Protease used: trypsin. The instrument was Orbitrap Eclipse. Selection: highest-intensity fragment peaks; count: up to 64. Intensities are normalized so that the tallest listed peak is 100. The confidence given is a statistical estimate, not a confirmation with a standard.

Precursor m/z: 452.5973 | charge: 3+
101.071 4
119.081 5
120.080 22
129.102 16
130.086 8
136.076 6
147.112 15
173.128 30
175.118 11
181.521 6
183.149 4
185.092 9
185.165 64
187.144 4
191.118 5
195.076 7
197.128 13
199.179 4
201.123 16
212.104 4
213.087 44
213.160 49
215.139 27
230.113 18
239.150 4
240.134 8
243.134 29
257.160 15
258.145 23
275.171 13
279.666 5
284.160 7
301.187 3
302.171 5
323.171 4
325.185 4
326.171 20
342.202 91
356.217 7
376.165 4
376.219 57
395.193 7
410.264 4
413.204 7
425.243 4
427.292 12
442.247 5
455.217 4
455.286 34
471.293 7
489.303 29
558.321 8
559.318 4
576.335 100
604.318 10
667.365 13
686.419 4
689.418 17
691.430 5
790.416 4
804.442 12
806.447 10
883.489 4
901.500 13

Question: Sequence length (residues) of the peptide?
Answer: 12 residues long.

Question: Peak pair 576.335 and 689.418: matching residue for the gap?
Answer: The step is 113.083; leucine or isoleucine (L/I) has residue mass 113.084 and matches it.

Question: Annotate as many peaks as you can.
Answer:
101.071	immonium Q
129.102	y1-H2O
130.086	y1-NH3
147.112	y1
173.128	int. IS-CO
185.092	int. PD-CO
185.165	a2
187.144	int. LT-CO
197.128	int. LT-H2O
201.123	int. IS
212.104	int. TQ-H2O
213.087	int. PD
213.160	b2
215.139	int. LT
230.113	int. TQ
243.134	int. LE
257.160	y2-H2O
258.145	y2-NH3
275.171	y2
279.666	y5-H2O^2
284.160	int. SLT-H2O
302.171	int. SLT
326.171	int. LPD
342.202	b3
356.217	int. LEL
376.219	y3
413.204	int. PDIS
427.292	a4
442.247	y8-H2O^2
455.217	int. ELPD
455.286	b4
471.293	y4-H2O
489.303	y4
558.321	y5-H2O
576.335	y5
667.365	b6
689.418	y6
804.442	y7
883.489	y8-H2O
901.500	y8

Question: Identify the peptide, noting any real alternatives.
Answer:
  VLELPDISLTQK (0.99)